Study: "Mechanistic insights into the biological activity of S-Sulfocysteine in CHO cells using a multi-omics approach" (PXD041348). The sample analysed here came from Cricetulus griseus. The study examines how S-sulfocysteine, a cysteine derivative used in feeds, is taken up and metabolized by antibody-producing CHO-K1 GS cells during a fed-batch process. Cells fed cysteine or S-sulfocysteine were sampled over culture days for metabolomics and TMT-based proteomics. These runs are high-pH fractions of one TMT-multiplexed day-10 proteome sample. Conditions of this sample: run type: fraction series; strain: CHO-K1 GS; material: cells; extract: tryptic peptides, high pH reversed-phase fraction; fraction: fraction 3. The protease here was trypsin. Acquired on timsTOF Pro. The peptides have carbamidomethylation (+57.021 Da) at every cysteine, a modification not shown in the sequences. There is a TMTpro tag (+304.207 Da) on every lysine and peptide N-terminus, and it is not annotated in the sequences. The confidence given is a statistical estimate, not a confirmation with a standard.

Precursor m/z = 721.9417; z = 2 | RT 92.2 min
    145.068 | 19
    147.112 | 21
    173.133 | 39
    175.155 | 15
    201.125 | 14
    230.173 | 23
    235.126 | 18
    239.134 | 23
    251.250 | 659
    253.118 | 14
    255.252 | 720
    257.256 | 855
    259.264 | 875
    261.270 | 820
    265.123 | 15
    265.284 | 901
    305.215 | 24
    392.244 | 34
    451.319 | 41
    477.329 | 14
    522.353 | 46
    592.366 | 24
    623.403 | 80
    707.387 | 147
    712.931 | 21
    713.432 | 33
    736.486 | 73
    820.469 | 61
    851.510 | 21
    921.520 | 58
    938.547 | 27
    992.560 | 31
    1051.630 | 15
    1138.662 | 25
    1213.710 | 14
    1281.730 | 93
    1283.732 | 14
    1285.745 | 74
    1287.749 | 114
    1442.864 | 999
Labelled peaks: 451.319 is y1, 522.353 is y2, 623.403 is y3, 736.486 is y4, 851.510 is y5, 938.547 is y6, 1051.630 is y7, 392.244 is b1, 592.366 is b3, 707.387 is b4, 820.469 is b5, 921.520 is b6, 992.560 is b7, 477.329 is a2, 712.931 is p-H2O(2+), 713.432 is p-NH3(2+), 1442.864 is p, 305.215 is whole tag
Likeliest peptide: SLSDITAK
Confidence in the match: 90%
Competing matches: none in contention
Elemental formula: C51[13C]14H113N11[15N]4O20 | Theoretical neutral mass: 1441.8637 Da | Precursor mass error: +3.5 ppm | Share of listed intensity explained: 25% | Bond coverage: 7 of 7 | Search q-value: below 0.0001 | Observed mass: 1441.869 Da | Order not fixed by the main ion series: none